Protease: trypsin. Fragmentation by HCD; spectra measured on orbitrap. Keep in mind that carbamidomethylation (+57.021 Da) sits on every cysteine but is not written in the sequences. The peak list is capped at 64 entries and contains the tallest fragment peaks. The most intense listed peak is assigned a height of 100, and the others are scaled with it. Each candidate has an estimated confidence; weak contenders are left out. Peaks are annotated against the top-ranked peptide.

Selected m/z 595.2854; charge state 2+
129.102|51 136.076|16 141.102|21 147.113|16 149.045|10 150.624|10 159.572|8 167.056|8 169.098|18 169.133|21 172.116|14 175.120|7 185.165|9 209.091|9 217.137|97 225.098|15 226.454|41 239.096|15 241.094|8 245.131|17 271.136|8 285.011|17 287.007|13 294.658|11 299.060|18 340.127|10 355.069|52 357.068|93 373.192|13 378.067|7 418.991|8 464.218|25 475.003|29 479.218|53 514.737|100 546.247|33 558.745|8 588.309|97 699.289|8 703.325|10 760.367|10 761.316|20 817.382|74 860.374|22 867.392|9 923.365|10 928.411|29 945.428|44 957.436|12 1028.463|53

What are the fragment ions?
175.120 (y1) | 588.309 (y6) | 294.658 (y6++) | 703.325 (y7) | 760.367 (y8) | 817.382 (y9) | 945.428 (y10) | 245.131 (b2) | 373.192 (b3) | 928.411 (y10-NH3) | 464.218 (y10-H2O++) | 217.137 (a2)

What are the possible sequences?
1. MIQGGDPTGTGR: 0.99

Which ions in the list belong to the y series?
y1, y6, y7, y8, y9 and y10.

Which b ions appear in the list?
b2 and b3.

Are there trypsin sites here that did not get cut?
None were missed.